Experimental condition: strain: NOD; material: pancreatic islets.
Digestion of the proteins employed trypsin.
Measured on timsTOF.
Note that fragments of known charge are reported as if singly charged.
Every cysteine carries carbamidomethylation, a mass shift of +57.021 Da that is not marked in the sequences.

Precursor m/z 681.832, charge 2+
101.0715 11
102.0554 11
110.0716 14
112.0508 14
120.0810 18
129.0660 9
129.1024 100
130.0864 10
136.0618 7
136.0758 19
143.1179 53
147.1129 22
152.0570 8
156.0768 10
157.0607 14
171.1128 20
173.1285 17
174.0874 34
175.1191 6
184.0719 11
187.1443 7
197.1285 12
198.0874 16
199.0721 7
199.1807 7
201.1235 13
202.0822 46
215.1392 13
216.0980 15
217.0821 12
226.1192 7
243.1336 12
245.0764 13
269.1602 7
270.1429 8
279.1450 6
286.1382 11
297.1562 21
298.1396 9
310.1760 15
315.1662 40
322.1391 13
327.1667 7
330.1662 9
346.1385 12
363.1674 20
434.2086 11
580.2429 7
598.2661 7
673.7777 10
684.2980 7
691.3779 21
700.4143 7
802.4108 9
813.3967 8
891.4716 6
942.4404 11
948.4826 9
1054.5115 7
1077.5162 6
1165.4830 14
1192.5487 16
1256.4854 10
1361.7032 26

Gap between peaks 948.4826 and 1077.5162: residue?
The match is glutamate (E): gap 129.0336, residue mass 129.0426.

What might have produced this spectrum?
{"GIDEEQGPQVYK": "99%"}

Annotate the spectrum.
129.1024 y1-H2O, 143.1179 a2, 147.1129 y1, 691.3779 y6, 171.1128 b2, 136.0758 Y immonium, 1192.5487 y10, 310.1760 y2, 286.1382 b3, 102.0554 E immonium, 101.0715 Q immonium, 130.0864 y1-NH3, 948.4826 y8, 802.4108 y7-NH3, 1077.5162 y9

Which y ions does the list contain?
y1, y2, y6, y8, y9 and y10.

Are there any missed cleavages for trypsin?
It has none.